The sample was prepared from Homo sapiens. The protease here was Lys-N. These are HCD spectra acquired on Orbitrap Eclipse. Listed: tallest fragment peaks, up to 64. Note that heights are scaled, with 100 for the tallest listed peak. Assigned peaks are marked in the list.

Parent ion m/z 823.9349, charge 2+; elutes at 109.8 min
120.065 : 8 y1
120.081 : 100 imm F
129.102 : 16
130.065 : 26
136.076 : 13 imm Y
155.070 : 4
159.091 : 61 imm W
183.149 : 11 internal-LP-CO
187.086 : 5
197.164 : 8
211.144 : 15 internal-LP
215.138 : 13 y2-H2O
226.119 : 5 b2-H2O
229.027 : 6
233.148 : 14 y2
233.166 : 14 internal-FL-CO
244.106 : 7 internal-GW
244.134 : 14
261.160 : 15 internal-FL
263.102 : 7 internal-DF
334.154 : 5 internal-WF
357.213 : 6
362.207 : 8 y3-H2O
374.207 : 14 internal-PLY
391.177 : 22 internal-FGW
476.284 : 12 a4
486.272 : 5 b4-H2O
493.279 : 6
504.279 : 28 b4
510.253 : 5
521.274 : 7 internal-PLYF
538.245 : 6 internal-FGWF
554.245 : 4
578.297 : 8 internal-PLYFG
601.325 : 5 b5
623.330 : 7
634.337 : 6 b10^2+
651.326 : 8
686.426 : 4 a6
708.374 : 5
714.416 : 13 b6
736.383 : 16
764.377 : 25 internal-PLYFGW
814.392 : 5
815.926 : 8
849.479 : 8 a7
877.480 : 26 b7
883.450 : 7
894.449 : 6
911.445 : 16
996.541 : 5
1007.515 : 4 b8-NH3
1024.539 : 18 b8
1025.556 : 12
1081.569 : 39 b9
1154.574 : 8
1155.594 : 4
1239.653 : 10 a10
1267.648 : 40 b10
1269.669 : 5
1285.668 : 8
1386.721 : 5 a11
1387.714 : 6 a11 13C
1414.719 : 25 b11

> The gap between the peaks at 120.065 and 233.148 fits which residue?
The separation is 113.083, consistent with leucine or isoleucine (L/I) at residue mass 113.084.

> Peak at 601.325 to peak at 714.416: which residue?
Measured gap 113.091 versus residue mass 113.084: a match to leucine or isoleucine (L/I).

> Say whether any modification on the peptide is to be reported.
Modifications to report: none.

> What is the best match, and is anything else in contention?
KDFLPLYFGWFLT
ID confidence: 99%

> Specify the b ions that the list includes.
b4, b5, b6, b7, b8, b9, b10 and b11.

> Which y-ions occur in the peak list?
y1 and y2.

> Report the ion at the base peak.
The ion at m/z 120.081 is imm F, corresponding to the immonium ion of phenylalanine.